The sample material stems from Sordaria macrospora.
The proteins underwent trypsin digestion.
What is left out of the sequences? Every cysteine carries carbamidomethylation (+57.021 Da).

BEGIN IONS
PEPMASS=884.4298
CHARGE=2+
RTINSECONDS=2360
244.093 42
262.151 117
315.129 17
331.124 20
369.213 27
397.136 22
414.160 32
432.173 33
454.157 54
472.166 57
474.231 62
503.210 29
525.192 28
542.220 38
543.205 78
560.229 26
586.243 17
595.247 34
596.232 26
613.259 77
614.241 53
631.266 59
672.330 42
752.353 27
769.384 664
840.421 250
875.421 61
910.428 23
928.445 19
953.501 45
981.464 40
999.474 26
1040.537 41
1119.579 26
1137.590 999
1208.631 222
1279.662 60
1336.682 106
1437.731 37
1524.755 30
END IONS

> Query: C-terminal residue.
That is arginine (R).

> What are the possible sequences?
QDSTGAAPSIAPPTPDSR
P(correct): 99%

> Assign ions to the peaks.
244.093 (b2); 262.151 (y2); 331.124 (b3); 369.213 (internal APSI); 414.160 (b4-H2O); 432.173 (b4); 472.166 (b5-NH3); 474.231 (y4); 542.220 (b6-H2O); 543.205 (b6-NH3); 560.229 (b6); 613.259 (b7-H2O); 614.241 (b7-NH3); 631.266 (b7); 672.330 (y6); 752.353 (y7-NH3); 769.384 (y7); 840.421 (y8); 875.421 (prec-H2O^2+); 910.428 (b10-H2O); 928.445 (b10); 953.501 (y9); 981.464 (b11-H2O); 999.474 (b11); 1040.537 (y10); 1119.579 (y11-H2O); 1137.590 (y11); 1208.631 (y12); 1279.662 (y13); 1336.682 (y14); 1437.731 (y15); 1524.755 (y16)

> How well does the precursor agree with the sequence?
With a calculated m/z of 884.4290, the error comes to +0.9 ppm.